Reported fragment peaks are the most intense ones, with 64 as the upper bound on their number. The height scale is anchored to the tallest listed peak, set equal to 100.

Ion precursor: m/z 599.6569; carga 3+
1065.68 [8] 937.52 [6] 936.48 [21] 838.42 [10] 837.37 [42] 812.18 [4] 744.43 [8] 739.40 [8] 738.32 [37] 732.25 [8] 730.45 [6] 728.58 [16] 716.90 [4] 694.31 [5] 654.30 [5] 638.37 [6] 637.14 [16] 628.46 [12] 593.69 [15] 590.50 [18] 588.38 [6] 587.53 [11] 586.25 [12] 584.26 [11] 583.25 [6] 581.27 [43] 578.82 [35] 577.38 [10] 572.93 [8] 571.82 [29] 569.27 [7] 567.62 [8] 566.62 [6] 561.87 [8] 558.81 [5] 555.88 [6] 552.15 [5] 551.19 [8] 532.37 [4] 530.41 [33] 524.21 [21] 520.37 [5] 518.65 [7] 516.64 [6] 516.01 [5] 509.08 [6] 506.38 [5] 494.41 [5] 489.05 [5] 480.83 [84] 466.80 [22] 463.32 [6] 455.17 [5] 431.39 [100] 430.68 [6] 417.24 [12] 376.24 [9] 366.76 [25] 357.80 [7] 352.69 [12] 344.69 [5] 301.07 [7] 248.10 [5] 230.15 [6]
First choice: [+229.1629]-TYTHEVVTLWYR
Probability correct: 0.99
Mods: a TMT 6/10/11-plex tag on the N-terminus
Formula: C82[13C]4H126N19[15N]O22
Precursor error: +1.6 ppm
Backbone bonds with an ion: 7 of 11
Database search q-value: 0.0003
Peak identities:
  524.21 y3 +WYR
  738.32 y5 +TL
  837.37 y6 +V
  936.48 y7 +V
  732.25 b4
  366.76 b4^2+
  431.39 b5^2+ +E
  480.83 b6^2+ +V
  530.41 b7^2+ +V
  581.27 b8^2+ +T
  730.45 b10^2+ +LW
  571.82 b8-H2O^2+
  628.46 b9-H2O^2+
  637.14 b9^2+ or y4
  593.69 prec-H2O^3+
  739.40 y5 isotope
  838.42 y6 isotope
  937.52 y7 isotope

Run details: The analysed material came from Homo sapiens. Sample conditions: material: cells; health: high grade serous ovarian cancer; extract: acetyl-lysine peptide enrichment (acetylome); multiplexed conditions: cell line pairs (platinum-sensitive and resistant), carboplatin 8 h, 24 h or vehicle, plus bridge channel. The peptides come from proteins digested with trypsin. The mass spectrometer used was Orbitrap Fusion, with CID as the fragmentation method. Fragment m/z values are accurate only to about 0.5.